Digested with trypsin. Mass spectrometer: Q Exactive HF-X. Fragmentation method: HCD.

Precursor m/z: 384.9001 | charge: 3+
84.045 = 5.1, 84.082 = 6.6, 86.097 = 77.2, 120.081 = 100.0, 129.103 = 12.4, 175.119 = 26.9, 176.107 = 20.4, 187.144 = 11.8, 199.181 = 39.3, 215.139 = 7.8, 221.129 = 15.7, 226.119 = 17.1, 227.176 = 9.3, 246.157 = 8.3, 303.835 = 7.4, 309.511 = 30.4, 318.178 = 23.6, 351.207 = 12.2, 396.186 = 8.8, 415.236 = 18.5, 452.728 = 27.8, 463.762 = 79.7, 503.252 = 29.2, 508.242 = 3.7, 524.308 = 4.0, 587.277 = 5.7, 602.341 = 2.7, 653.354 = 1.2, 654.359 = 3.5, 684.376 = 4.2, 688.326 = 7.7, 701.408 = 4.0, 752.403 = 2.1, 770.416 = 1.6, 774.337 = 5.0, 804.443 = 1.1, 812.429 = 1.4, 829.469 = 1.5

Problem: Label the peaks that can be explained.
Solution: 84.045 [imm. E-H2O], 86.097 [imm. L/I], 175.119 [y1], 199.181 [a2], 226.119 [int(PQ)], 227.176 [b2], 309.511 [y8+++], 351.207 [y6++], 415.236 [y7++], 463.762 [y8++], 602.341 [y5], 684.376 [y6-NH3], 701.408 [y6], 829.469 [y7]

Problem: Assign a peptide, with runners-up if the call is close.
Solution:
* LLPQVEAARR: secure, 99%